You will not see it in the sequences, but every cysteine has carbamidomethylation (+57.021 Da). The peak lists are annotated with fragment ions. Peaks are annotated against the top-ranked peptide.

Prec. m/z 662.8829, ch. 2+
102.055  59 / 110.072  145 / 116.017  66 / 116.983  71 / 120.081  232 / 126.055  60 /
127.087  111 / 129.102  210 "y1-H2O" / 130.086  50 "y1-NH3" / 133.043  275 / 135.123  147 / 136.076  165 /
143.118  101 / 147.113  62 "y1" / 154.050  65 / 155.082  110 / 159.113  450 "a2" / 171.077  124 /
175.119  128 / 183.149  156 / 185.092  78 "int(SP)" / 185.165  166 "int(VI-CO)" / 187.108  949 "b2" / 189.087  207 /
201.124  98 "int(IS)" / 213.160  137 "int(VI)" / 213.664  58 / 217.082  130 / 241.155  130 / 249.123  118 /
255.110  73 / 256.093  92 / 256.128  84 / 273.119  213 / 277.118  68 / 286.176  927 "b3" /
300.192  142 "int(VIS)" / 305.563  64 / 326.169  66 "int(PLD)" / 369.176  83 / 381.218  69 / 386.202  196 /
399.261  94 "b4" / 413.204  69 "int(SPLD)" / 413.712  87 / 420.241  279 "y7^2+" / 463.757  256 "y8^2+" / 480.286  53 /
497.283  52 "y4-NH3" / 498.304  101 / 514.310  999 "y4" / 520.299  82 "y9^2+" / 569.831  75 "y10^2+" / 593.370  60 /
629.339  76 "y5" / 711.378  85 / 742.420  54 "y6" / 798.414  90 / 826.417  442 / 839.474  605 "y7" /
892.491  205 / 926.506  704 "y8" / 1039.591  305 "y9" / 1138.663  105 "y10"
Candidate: SVVISPLDPNRK
Match confidence: 99%
Modifications: none; Calculated mass: 1323.7510 Da; Bond coverage: 8 of 11; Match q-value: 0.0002; Precursor neutral mass: 1323.751 Da; Residues whose order the peaks leave open: S1-V2, P9-R11

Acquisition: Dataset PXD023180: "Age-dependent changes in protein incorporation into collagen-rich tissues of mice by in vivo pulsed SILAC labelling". The sample analysed here came from Mus musculus. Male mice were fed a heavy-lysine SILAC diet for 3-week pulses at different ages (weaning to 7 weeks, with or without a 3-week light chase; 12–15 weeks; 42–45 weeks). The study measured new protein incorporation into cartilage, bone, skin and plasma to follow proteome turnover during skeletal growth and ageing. Sample details: treatment: pulsed SILAC heavy lysine diet. The proteins were cleaved with trypsin. The spectra were recorded with HCD fragmentation.